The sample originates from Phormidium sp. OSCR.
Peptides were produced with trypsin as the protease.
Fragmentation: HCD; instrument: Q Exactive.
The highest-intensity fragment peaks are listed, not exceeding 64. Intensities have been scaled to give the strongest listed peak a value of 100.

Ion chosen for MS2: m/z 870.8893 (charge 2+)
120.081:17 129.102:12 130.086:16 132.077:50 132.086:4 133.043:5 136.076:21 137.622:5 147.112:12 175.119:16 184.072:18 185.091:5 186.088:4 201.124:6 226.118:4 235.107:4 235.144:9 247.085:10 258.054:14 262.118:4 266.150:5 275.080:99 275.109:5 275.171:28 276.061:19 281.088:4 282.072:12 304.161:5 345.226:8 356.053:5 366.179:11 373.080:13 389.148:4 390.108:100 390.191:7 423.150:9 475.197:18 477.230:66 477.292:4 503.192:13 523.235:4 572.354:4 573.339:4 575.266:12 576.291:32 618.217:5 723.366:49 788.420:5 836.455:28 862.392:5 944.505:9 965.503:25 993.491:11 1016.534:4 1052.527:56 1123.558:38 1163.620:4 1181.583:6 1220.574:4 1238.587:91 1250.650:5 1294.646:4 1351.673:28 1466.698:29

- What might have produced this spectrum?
  - NC[Carbamidomethyl]DIDASEIFVSDGAK	0.99

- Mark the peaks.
  - y1, 147.112
- y3, 275.171
- y5, 477.230
- y6, 576.291
- y7, 723.366
- y8, 836.455
- y10, 1052.527
- y11, 1123.558
- y12, 1238.587
- y13, 1351.673
- y14, 1466.698
- b2, 275.080
- b3, 390.108
- b4, 503.192
- b5, 618.217
- y1-H2O, 129.102
- y1-NH3, 130.086
- y2-NH3, 201.124
- y12-H2O, 1220.574
- b2-NH3, 258.054
- b3-NH3, 373.080
- a2, 247.085
- a4, 475.197
- internal C[Carbamidomethyl]DI, 389.148
- Imm-F, 120.081
- Imm-C(cam), 133.043

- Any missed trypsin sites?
  No, none.

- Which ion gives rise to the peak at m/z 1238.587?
  Peak m/z 1238.587 -> y12: the last 12 residues (DASEIFVSDGAK), charge 1+.

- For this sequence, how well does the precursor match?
  That is an error of -1.8 ppm, since the calculated m/z is 870.8909.